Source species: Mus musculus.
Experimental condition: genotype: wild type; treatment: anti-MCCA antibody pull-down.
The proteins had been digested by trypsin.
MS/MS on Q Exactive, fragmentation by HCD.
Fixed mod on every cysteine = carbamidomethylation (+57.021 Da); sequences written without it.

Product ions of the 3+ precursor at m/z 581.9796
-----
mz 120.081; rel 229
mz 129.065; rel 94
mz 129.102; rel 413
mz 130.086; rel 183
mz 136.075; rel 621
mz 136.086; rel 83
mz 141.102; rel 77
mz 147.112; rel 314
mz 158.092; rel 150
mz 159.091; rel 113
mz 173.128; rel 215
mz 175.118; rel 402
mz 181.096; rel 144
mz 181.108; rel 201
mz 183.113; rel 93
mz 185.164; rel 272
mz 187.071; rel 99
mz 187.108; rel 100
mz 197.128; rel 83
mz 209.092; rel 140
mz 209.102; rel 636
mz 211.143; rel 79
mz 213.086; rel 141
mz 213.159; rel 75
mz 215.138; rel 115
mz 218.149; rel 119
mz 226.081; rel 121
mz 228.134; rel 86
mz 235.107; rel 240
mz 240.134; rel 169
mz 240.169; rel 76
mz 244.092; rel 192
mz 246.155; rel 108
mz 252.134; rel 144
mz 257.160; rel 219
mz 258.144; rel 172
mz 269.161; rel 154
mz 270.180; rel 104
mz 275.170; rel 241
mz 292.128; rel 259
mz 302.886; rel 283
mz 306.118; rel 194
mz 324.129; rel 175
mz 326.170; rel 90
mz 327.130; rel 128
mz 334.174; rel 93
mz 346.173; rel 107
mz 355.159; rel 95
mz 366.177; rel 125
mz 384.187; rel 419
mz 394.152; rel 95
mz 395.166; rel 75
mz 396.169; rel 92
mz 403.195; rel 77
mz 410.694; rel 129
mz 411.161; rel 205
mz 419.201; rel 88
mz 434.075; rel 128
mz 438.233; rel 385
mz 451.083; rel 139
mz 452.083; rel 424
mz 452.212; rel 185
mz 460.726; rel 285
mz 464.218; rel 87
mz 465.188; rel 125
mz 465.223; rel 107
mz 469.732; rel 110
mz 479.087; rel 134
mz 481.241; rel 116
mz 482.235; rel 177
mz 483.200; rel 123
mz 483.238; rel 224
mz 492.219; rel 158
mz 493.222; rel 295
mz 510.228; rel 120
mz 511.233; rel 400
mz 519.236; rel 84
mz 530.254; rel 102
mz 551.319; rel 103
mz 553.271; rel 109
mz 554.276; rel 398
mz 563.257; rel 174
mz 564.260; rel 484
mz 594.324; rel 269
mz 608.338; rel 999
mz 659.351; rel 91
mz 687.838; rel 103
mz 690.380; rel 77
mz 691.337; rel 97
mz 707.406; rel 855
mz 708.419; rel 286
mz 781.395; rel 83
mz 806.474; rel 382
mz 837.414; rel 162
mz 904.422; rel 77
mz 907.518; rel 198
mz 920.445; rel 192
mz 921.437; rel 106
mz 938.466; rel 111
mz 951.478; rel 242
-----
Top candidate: [Delta:H(2)C(2)]-NKDPLNETVVGLYQK (moderate)
Peak assignments:
m/z 147.112: y1
m/z 275.170: y2
m/z 438.233: y3
m/z 551.319: y4
m/z 608.338: y5
m/z 707.406: y6
m/z 806.474: y7
m/z 907.518: y8
m/z 269.161: b2
m/z 384.187: b3
m/z 481.241: b4
m/z 594.324: b5
m/z 837.414: b7
m/z 938.466: b8
m/z 469.732: b8(2+)
m/z 129.102: y1-H2O
m/z 130.086: y1-NH3
m/z 257.160: y2-H2O
m/z 258.144: y2-NH3
m/z 690.380: y6-NH3
m/z 252.134: b2-NH3
m/z 366.177: b3-H2O
m/z 464.218: b4-NH3
m/z 691.337: b6-NH3
m/z 346.173: b6-NH3(2+)
m/z 410.694: b7-NH3(2+)
m/z 920.445: b8-H2O
m/z 921.437: b8-NH3
m/z 460.726: b8-H2O(2+)
m/z 270.180: internal VGL
m/z 326.170: internal DPL
m/z 334.174: internal GLY
m/z 136.075: imm Y